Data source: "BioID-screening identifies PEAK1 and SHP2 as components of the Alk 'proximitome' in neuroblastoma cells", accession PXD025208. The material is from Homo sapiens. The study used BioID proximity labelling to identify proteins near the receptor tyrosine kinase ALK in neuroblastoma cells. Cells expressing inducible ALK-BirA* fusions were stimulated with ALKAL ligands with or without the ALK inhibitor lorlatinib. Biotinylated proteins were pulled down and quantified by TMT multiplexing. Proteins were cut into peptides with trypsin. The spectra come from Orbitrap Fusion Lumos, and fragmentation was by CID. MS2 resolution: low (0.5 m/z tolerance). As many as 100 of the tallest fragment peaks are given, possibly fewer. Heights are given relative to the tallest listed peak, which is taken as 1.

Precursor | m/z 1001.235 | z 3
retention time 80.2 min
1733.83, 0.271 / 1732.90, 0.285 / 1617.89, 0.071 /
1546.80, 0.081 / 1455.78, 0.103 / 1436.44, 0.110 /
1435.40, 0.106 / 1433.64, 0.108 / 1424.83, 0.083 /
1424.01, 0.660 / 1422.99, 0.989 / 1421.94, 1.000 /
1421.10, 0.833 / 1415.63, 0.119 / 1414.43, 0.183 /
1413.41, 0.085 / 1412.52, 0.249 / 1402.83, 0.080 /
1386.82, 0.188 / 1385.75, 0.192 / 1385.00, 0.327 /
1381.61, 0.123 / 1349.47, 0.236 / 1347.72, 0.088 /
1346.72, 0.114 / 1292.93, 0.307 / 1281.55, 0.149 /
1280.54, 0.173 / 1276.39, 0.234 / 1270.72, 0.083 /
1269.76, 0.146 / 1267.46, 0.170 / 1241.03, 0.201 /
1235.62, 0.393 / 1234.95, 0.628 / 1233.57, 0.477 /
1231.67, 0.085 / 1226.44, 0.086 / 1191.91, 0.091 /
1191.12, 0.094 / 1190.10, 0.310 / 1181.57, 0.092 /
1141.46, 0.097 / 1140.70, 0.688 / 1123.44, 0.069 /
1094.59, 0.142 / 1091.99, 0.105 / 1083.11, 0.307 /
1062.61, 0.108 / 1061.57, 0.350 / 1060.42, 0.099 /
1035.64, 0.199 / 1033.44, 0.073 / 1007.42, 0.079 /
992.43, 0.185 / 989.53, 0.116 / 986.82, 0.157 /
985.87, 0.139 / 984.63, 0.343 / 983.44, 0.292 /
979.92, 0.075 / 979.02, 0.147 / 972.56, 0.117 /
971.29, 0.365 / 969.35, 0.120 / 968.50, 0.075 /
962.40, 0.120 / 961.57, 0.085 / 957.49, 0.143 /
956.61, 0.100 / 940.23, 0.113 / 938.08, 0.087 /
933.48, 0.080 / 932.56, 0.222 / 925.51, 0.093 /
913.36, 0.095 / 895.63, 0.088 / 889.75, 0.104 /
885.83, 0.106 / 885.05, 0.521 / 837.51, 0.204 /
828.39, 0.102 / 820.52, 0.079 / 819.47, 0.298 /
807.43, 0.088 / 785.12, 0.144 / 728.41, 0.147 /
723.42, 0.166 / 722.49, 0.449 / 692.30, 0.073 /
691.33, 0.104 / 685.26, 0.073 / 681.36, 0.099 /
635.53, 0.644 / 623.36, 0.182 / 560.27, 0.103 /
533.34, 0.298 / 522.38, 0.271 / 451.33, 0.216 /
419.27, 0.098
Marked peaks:
451.33  y1
522.38  y2
623.36  y3
722.49  y4
837.51  y5
419.27  y5^2+
1269.76  y6
635.53  y6^2+
1385.00  y7
1455.78  y8
785.12  y9^2+
885.05  y11^2+
971.29  y13^2+
1035.64  y14^2+
1234.95  y18^2+
1292.93  y19^2+
533.34  b2
691.33  b4
932.56  b6
1061.57  b7
1233.57  b9
1346.72  b10
1546.80  b12
1617.89  b13
1732.90  b14
1083.11  b15^2+
1140.70  b16^2+
1190.10  b17^2+
1241.03  b18^2+
1276.39  b19^2+
1231.67  b18-H2O^2+
728.41  y8^2+ or y15^3+
723.42  y4 M+1
933.48  b6 M+1
1062.61  b7 M+1
1270.72  y6 M+1
1347.72  b10 M+1
1733.83  b14 M+1
Candidate peptides: {"[+304.2071]-LDSAQLEGDLSLADK[+304.2071]DVTAK[+304.2071]": 0.99}
Modified residues: a TMTpro tag on the N-terminus, a TMTpro tag on K15 and a TMTpro tag on K20
Monoisotopic mass: 3000.6801 Da
Protein: Protein AHNAK2 (AHNAK2, Q8IVF2)
Protein's organism: Homo sapiens
Neutral mass: 3000.683 Da
Stretches of unproven order: S3-A4, Q5-L6, G8-D9